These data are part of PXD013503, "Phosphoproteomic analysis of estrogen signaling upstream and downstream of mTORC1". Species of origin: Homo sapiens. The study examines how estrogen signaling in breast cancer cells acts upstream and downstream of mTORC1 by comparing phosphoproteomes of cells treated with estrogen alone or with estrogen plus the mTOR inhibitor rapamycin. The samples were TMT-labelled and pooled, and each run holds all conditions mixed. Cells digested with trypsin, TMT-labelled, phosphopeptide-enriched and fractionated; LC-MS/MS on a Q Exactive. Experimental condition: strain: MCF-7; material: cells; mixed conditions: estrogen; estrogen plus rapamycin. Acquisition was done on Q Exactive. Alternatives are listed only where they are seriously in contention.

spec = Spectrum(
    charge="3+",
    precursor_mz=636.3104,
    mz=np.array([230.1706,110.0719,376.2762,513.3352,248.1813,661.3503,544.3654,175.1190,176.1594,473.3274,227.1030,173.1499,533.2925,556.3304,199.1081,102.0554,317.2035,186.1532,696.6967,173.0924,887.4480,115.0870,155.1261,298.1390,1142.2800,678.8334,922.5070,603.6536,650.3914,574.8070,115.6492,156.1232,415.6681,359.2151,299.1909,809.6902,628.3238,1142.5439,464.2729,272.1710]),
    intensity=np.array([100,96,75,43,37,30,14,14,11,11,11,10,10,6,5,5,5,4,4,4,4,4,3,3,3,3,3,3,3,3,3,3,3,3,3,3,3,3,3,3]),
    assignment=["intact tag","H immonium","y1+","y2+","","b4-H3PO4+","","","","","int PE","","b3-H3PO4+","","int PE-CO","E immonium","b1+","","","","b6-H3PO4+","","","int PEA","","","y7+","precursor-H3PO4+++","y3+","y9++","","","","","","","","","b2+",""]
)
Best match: [TMT6plex]-SFS[Phospho]QPEAGGSHHK[TMT6plex]
Probability: 99%
Next best: n/a
Formula: C74[13C]8H126N21[15N]2O27P; Theoretical neutral mass: 1905.9140 Da; Cleavages seen: 7 of 12; Observed mass: 1905.909 Da